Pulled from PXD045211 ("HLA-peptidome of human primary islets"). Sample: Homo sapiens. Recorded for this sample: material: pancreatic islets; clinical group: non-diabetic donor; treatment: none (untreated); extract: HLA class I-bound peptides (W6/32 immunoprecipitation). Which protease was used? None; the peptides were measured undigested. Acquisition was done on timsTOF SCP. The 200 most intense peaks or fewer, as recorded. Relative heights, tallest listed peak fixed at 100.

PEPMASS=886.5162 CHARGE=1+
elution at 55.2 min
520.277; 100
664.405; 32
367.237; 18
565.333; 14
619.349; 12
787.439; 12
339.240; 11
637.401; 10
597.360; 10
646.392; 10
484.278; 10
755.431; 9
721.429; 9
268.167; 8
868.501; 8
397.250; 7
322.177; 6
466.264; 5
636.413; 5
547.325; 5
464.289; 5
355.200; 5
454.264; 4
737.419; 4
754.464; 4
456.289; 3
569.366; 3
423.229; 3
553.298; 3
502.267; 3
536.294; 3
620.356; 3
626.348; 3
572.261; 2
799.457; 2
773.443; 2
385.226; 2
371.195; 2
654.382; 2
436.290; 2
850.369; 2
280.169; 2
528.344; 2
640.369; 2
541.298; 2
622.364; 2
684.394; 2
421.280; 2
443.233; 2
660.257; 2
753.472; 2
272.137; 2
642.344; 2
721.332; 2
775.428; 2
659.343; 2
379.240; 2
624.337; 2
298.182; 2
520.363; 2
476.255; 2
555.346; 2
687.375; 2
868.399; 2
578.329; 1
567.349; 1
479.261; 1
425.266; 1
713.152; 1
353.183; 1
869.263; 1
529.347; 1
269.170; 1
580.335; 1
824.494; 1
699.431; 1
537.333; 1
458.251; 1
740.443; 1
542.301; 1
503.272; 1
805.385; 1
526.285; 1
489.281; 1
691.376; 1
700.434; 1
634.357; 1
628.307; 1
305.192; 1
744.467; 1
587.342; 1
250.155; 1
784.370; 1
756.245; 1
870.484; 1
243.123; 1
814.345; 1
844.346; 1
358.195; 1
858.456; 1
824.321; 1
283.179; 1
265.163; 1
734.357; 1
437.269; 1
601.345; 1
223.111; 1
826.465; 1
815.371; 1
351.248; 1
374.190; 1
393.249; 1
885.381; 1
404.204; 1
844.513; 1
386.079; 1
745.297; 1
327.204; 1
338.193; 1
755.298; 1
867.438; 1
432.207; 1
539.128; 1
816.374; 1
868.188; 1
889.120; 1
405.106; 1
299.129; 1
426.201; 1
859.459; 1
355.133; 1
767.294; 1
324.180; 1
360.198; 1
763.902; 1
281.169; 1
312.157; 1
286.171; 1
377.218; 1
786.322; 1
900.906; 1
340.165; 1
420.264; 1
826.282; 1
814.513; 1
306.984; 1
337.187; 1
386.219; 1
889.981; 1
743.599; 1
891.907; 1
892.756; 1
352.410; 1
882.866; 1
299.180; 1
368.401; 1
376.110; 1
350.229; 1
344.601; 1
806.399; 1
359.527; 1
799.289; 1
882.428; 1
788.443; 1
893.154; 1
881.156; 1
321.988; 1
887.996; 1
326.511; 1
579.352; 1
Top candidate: VPAVPTVGF
P(correct): 99%
PTMs: none
Elemental formula: C43H67N9O11
Precursor mass error: +14.6 ppm
Bonds covered: 7 of 8
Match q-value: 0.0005
Observed mass: 885.509 Da
Residues the ladder does not order: P2-A3
Interpreted peaks:
m/z 223.11: y2
m/z 322.18: y3
m/z 423.23: y4
m/z 520.28: y5
m/z 619.35: y6
m/z 787.44: y8
m/z 268.17: b3
m/z 367.24: b4
m/z 464.29: b5
m/z 565.33: b6
m/z 664.41: b7
m/z 721.43: b8
m/z 502.27: y5-H2O
m/z 601.35: y6-H2O
m/z 547.33: b6-H2O
m/z 646.39: b7-H2O
m/z 339.24: a4
m/z 436.29: a5
m/z 636.41: a7
m/z 868.50: prec-H2O
m/z 280.17: internal VPT-H2O
m/z 298.18: internal VPT
m/z 355.20: internal PTVG
m/z 397.25: internal VPTV
m/z 466.26: internal PAVPT
m/z 269.17: b3+i
m/z 281.17: internal VPT-H2O+i
m/z 299.18: internal VPT+i
m/z 503.27: y5-H2O+i
m/z 620.36: y6+i
m/z 788.44: y8+i